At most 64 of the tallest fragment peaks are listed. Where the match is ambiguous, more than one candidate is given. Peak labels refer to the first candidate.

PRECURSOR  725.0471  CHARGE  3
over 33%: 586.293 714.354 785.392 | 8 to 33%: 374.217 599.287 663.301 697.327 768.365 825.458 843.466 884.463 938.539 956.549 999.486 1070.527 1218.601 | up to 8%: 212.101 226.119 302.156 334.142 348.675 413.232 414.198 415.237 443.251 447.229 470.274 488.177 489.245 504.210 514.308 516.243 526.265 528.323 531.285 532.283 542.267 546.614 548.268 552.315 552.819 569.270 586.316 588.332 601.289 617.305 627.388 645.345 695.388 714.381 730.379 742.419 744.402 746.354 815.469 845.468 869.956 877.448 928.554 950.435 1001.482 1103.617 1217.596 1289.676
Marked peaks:
ion	m/z
y3 +QAR	374.217
y4 +D	489.245
y5 +P	586.293
y6 +Q	714.354
y7 +A	785.392
y8 +V	884.463
y9 +D	999.486
y10 +A	1070.527
y11 +F	1217.596
b5	528.323
b6 +V	627.388
b7 +D	742.419
b8 +T	843.466
b9 +I	956.549
b10 +F	1103.617
b12 +AD	1289.676
y5-NH3	569.270
y6-NH3	697.327
y6-H2O²⁺	348.675
y7-NH3	768.365
b8-H2O	825.458
b9-H2O	938.539
a8	815.469
a9	928.554
QP internal	226.119
IGM internal	302.156
FAD internal	334.142
DVAQ internal	414.198
LIGM internal	415.237
y11+i	1218.601
Peptide call: ILIGMVDTIFADVAQPDQAR (confidence 0.99)
PTMs: none | Theoretical neutral mass: 2172.1249 Da | Error: -2.5 ppm | Bonds covered: 13 of 19 | Measured neutral mass: 2172.119 Da | Order not fixed by the main ion series: I1-M5, Q18-R20

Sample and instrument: The sample derives from Adineta vaga. Conditions of this sample: material: whole animal soluble protein extract. Protease used: trypsin. Measurements were performed with timsTOF Pro as the instrument.